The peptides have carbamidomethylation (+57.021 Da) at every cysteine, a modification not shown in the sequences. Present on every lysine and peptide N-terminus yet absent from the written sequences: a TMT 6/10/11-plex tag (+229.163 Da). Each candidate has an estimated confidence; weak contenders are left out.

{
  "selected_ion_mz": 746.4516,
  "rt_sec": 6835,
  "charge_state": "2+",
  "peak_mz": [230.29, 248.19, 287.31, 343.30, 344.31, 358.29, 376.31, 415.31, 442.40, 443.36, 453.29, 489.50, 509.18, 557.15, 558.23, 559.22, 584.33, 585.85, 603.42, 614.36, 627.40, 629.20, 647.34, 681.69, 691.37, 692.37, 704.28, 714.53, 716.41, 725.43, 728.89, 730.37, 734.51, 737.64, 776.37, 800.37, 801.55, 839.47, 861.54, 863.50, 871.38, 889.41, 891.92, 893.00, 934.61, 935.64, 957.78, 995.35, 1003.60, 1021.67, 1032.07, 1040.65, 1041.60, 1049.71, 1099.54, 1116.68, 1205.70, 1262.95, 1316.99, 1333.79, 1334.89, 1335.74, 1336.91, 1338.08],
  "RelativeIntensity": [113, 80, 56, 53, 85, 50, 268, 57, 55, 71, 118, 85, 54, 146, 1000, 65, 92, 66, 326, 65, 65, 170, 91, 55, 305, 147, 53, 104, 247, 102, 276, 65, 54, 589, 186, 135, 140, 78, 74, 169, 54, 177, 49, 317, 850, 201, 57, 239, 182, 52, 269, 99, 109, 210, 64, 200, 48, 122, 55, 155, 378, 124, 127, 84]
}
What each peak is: 287.31 (b1+), 344.31 (b2+), 358.29 (y1-H2O+), 376.31 (y1+), 415.31 (a3+), 443.36 (b3+), 489.50 (y2+), 558.23 (b4+), 559.22 (b4+ isotope), 603.42 (y3+), 629.20 (b5+), 716.41 (y4+), 737.64 (prec-H2O++), 776.37 (b6+), 861.54 (a7+), 863.50 (y5+), 871.38 (b7-H2O+), 889.41 (b7+), 934.61 (y6+), 935.64 (y6+ isotope), 1003.60 (b8+), 1049.71 (y7+), 1099.54 (b9-NH3+), 1116.68 (b9+), 1205.70 (y9+)
Peptide candidates: {"GGVDAFINIK": 0.99}
PTMs: only the fixed ones
Theoretical neutral mass: 1490.8863 Da
Mass error: +1.6 ppm
Share of listed intensity explained: 54%
Bonds covered: 9 of 9
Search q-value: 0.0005
Protein match: Parkin coregulated protein (PAPYR_5638, A0ABQ8UMG7)
Residues whose order the peaks leave open: none

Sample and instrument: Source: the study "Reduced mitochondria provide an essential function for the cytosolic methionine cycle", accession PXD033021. Sample: Paratrimastix pyriformis. The sample: material: cells; tmt channels: differential centrifugation subcellular fractions (LOPIT). Protease used: trypsin. The fragmentation method was CID, and the measurements were made on Orbitrap Fusion. Fragment tolerance: 0.5 m/z.